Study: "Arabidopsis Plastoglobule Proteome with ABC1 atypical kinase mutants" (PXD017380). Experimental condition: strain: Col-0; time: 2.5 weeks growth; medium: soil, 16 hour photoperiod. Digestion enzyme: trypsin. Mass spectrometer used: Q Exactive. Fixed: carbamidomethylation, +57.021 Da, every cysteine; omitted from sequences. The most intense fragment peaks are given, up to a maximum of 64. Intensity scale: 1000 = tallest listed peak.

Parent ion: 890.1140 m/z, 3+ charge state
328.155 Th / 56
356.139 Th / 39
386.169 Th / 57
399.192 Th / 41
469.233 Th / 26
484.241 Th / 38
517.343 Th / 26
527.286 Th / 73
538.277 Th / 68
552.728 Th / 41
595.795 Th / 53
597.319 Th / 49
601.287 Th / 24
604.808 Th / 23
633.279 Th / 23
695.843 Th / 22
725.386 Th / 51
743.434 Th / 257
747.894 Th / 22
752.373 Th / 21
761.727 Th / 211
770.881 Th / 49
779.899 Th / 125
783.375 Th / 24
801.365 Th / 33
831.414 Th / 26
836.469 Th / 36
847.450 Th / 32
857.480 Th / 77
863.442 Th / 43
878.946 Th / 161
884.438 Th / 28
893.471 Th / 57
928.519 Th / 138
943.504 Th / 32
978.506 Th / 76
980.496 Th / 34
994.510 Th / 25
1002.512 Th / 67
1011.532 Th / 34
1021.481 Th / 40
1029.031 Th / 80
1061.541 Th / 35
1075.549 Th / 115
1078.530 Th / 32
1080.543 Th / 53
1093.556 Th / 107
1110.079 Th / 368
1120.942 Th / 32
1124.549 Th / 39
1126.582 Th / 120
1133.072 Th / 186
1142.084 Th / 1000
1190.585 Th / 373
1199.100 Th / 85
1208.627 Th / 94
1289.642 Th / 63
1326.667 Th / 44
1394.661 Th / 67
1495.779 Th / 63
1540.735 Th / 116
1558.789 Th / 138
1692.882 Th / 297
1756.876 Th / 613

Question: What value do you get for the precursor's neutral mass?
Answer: That works out to 2667.320 Da: (m/z − 1.00728) × 3.

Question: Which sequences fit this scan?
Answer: (ac)-ASANPETAKPTPATVDM(ox)ANPEELKK (prob. 0.99)

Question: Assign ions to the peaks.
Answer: 517.343 = y4, 743.434 = y6, 857.480 = y7, 928.519 = y8, 1075.549 = y9, 538.277 = y9++, 1190.585 = y10, 595.795 = y10++, 1289.642 = y11, 695.843 = y12++, 1558.789 = y14, 779.899 = y14++, 1756.876 = y16, 878.946 = y16++, 978.506 = y18++, 1029.031 = y19++, 1093.556 = y20++, 1142.084 = y21++, 1199.100 = y22++, 386.169 = b4, 1126.582 = y10-CH4SO, 747.894 = y14-CH4SO++, 770.881 = y14-H2O++, 1692.882 = y16-CH4SO, 1110.079 = y21-CH4SO++, 1133.072 = y21-H2O++, 884.438 = parent-NH3+++, 399.192 = int PETA, 469.233 = int PEEL, 484.241 = int PATVD, 527.286 = int PETAK

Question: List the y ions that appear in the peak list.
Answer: y4, y6, y7, y8, y9, y10, y11, y12, y14, y16, y18, y19, y20, y21 and y22.

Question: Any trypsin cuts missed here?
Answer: 1, on the C-terminal side of K24.